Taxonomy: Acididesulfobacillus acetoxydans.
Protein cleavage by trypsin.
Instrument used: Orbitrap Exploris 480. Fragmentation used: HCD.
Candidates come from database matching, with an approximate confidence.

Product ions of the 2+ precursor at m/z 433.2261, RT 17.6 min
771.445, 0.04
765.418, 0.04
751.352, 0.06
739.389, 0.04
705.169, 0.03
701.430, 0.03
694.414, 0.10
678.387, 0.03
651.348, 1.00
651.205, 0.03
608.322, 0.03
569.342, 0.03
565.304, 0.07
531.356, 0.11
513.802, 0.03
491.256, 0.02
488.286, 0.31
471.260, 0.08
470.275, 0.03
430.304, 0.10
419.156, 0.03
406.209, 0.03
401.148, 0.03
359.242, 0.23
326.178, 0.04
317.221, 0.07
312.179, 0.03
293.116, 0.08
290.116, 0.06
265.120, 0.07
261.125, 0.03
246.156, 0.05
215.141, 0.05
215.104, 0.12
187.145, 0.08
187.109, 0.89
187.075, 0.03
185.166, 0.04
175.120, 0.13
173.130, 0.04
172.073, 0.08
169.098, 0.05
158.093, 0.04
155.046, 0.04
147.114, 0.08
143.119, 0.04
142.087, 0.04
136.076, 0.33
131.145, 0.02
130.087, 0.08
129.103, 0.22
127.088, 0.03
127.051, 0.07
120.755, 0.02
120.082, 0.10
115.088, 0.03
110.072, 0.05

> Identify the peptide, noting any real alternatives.
DVYELAR
Estimated confidence: near certain

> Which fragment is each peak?
651.348: y5
187.109: a2
136.076: imm Y
488.286: y4
359.242: y3
175.120: y1
215.104: b2
293.116: int YE
471.260: y4-NH3
265.120: int YE-CO
246.156: y2
326.178: y5++
158.093: y1-NH3
470.275: y4-H2O
Probable co-eluting peptide: GNYTLGLK/2 at m/z 433.24, with y1 147.114, b2 172.073, y3 317.221, y4 430.304, y5 531.356, y6 694.414